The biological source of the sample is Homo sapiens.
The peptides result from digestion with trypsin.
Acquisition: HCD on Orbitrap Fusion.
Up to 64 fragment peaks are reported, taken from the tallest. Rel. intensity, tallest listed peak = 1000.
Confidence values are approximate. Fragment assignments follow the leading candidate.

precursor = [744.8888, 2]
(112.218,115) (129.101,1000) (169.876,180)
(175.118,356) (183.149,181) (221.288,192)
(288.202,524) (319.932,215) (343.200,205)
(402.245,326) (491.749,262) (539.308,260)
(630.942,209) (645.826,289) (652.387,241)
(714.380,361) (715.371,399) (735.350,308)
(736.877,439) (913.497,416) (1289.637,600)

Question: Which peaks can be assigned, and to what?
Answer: 175.118 = y1 +R; 402.245 = y3 +LN; 539.308 = y4 +H; 652.387 = y5 +L; 913.497 = y7 +NF; 1289.637 = y10 +DNF

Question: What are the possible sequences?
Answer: AKDNFNFLHLNR, almost certain, 98%

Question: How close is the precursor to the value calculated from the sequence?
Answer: Compared with the calculated m/z (744.8889), the error amounts to -0.2 ppm.

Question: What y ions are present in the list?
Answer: y1, y3, y4, y5, y7 and y10.